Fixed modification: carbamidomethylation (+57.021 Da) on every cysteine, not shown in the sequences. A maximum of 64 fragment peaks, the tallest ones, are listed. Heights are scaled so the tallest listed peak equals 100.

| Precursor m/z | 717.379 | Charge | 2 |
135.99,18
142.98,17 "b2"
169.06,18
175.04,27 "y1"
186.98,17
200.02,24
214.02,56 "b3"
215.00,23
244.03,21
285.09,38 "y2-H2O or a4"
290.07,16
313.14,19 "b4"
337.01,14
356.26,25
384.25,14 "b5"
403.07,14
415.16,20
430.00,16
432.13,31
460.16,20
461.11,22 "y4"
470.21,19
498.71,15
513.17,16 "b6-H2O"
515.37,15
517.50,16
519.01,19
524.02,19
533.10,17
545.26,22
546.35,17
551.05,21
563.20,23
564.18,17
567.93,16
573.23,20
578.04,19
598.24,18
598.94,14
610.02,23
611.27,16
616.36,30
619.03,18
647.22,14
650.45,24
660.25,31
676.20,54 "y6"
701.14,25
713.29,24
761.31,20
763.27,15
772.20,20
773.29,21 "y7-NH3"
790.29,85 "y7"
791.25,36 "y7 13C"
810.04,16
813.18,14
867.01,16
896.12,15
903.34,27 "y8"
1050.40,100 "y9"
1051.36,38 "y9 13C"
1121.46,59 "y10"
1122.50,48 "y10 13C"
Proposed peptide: AAAVAFINNTASQR - secure, 99%
Formula: C61H100N20O20
Observed mass: 1432.743 Da
Order taken from the database: N9-T10, A11-Q13

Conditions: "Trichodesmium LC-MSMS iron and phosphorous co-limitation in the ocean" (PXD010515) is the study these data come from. The sample derives from Trichodesmium erythraeum IMS101. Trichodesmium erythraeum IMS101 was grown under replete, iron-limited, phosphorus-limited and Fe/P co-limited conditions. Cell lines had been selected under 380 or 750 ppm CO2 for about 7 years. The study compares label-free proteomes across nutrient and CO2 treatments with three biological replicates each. The sample: strain: IMS101. Proteins were proteolysed with trypsin. Spectra from Orbitrap Fusion. Fragment m/z values are accurate only to about 0.5.